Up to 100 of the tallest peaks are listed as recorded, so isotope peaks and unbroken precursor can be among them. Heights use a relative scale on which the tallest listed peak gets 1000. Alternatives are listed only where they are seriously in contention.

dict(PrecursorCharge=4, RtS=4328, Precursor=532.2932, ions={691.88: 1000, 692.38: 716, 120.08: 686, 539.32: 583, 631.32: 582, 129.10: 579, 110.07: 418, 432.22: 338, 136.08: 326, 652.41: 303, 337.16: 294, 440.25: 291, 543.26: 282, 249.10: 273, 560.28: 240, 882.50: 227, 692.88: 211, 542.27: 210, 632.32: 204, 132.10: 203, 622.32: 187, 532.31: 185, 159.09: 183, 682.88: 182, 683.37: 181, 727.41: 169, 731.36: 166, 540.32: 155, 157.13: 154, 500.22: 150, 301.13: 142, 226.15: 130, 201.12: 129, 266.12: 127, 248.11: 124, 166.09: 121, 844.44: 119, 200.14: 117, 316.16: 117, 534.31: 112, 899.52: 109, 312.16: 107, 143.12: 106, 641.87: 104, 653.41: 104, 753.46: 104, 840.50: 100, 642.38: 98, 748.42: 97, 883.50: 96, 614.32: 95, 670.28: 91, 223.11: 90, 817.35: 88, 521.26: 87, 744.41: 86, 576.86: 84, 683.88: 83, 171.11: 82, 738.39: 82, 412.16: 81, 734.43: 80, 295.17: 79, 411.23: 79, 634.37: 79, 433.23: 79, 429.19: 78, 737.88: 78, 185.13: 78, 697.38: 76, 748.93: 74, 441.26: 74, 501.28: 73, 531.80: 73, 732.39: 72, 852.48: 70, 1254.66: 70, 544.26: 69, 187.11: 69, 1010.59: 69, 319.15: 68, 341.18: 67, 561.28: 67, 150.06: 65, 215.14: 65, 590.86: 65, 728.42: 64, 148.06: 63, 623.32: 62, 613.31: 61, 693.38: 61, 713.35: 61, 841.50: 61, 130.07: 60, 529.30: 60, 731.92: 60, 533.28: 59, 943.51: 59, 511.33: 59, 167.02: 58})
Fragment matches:
110.07 imm. H
132.10 y1
136.08 imm. Y
143.12 int(GI-CO)
157.13 int(LA-CO)
171.11 int(GI)
185.13 int(LA)
201.12 int(IS)
215.14 int(IT)
226.15 b2
266.12 int(QH)
295.17 y2
301.13 int(HY)
312.16 int(PDV)
316.16 y5++
337.16 int(AQH)
341.18 b3
429.19 int(QHY)
432.22 y3
433.23 y3 iso1
440.25 b4
441.26 b4 iso1
500.22 int(AQHY)
511.33 a5
534.31 b10++
539.32 b5
540.32 b5 iso1
542.27 y4-H2O
543.26 y4-NH3
544.26 y4-NH3 iso1
560.28 y4
561.28 y4 iso1
590.86 b11++
614.32 y11-NH3++
631.32 y5
632.32 y5 iso1
634.37 b12++
652.41 b6
653.41 b6 iso1
682.88 b13-H2O++
683.37 b13-H2O++ iso1
683.88 b13-H2O++ iso2
691.88 b13++
692.38 b13++ iso1
692.88 b13++ iso2
693.38 b13++ iso3
737.88 y13++
738.39 y13++ iso1
744.41 y6
748.42 b14++
748.93 b14++ iso1
753.46 b7
882.50 b8
883.50 b8 iso1
1010.59 b9
Likeliest peptide: KPDVVITEKGISDLAQHYL
Chance of being right: 99%
Mods: none
Chemical formula: C96H156N24O30
Matched intensity: 66%
Bond coverage: 17 of 18
Source protein: T-complex protein 1 subunit gamma (CCT3, P49368)
Residues: 286-304
Organism: Homo sapiens

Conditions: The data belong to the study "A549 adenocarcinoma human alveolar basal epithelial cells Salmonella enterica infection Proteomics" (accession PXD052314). Species listed for the study: Escherichia coli and Homo sapiens. No protease digestion was performed before the peptides were measured. Instrument used: Orbitrap Exploris 480. Fragmentation used: HCD.